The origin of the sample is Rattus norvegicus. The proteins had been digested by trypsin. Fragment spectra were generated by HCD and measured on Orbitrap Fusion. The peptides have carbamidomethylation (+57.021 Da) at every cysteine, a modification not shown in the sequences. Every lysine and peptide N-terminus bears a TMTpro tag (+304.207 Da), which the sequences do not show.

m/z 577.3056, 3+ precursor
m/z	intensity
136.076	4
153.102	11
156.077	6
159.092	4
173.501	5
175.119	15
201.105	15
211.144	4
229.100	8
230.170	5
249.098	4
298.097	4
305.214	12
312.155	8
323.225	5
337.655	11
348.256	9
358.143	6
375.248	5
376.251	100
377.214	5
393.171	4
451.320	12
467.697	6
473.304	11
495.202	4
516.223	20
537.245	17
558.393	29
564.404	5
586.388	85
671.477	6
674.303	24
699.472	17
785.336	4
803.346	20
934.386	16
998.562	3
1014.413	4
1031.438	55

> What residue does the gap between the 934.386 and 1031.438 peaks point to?
Taking the difference yields 97.052, in agreement with proline (P), residue mass 97.053.

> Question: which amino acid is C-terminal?
That is arginine (R).

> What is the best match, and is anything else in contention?
APLIPMEHCTTR
How sure: 0.99

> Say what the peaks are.
| m/z | ion |
|---|---|
| 376.251 | b1+ |
| 586.388 | b3+ |
| 1031.438 | y8+ |
| 558.393 | a3+ |
| 674.303 | y5+ |
| 803.346 | y6+ |
| 516.223 | y8++ |
| 699.472 | b4+ |
| 537.245 | y4+ |
| 934.386 | y7+ |
| 201.105 | internal PM-CO |
| 175.119 | y1+ |
| 305.214 | whole tag |
| 337.655 | y5++ |
| 473.304 | b2+ |
| 348.256 | a1+ |
| 229.100 | internal PM |
| 467.697 | y7++ |
| 671.477 | a4+ |
| 358.143 | internal PME |
| 377.214 | y3+ |
| 1014.413 | y8-NH3+ |
| 211.144 | internal PL |
| 298.097 | internal HC |
| 393.171 | y6-H2O++ |
| 495.202 | internal PMEH |
| 785.336 | y6-H2O+ |

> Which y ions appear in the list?
y1, y3, y4, y5, y6, y7 and y8.

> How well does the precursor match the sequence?
The computed m/z is 577.3065; the error is therefore -1.5 ppm.